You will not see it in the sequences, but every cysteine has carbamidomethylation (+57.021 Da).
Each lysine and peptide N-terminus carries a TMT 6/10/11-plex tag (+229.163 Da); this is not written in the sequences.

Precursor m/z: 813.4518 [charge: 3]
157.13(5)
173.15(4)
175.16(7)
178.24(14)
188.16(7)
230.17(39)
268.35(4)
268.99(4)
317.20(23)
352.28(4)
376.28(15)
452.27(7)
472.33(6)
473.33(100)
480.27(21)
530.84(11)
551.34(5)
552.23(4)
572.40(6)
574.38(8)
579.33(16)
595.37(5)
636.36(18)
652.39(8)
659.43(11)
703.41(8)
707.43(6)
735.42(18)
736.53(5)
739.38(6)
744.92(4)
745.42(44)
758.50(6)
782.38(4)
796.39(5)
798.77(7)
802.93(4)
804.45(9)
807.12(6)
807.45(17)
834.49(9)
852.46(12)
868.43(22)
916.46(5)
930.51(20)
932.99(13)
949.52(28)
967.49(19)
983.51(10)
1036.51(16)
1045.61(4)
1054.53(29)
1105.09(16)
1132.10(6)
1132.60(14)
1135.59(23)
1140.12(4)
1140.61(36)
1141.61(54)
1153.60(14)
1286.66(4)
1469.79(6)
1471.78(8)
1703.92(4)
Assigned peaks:
376.28 → y1 +K
473.33 → y2 +P
574.38 → y3 +T
703.41 → y4 +E
530.84 → y5^2 +K
595.37 → y6^2 +E
652.39 → y7^2 +N
745.42 → y9^2 +GE
802.93 → y10^2 +D
1703.92 → y11 +V
852.46 → y11^2
930.51 → y13^2 +GV
317.20 → b1 +S
480.27 → b2 +Y
579.33 → b3 +V
636.36 → b4 +G
735.42 → b5 +V
834.49 → b6 +V
949.52 → b7 +D
1135.59 → b9 +GE
932.99 → b13^2
983.51 → b14^2 +T
452.27 → a2
551.34 → a3
707.43 → a5
807.45 → prec-18^3
230.17 → whole tag
Matches:
1) SYVGVVDGENEKETPK: 99%
Elemental formula: C99[13C]12H179N22[15N]3O35
Calculated mass: 2437.3309 Da
Intensity explained: 56%
Cleavages seen: 14 of 15
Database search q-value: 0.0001
Source protein: Villin-1 (VIL1, A0ABI7YPH3)
Residues: 206-221
Protein's organism: Felis catus
Precursor neutral mass: 2437.334 Da

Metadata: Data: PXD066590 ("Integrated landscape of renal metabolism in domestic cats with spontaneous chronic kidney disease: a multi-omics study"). organism=Felis catus. The sample: material: kidney medulla. Cleavage enzyme: trypsin. Recorded on Orbitrap Fusion Lumos.